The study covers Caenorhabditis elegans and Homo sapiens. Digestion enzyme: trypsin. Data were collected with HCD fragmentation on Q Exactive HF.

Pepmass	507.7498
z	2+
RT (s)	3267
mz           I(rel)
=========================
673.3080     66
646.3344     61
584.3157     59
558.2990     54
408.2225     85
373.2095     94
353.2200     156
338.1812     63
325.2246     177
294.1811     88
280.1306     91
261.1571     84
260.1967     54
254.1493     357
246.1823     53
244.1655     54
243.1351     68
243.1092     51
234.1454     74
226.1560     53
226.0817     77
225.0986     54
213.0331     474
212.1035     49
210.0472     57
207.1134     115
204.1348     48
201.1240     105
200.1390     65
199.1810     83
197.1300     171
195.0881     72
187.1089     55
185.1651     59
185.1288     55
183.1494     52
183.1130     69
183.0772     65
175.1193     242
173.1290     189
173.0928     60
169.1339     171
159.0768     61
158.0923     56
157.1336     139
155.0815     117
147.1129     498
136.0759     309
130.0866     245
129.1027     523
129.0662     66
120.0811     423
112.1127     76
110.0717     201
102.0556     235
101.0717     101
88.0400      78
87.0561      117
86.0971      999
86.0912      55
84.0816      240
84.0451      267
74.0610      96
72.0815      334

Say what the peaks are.
y1: 147.1129
y2: 294.1811
b2: 243.1092
y1-H2O: 129.1027
y1-NH3: 130.0866
b2-H2O: 225.0986
b2-NH3: 226.0817
a1: 101.0717
imm(V): 72.0815
imm(T): 74.0610
imm(Q-NH3): 84.0451
imm(K-NH3): 84.0816
imm(N): 87.0561
imm(D): 88.0400
imm(F): 120.0811
imm(Y): 136.0759

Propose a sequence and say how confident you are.
QNVDYTFK [0.98]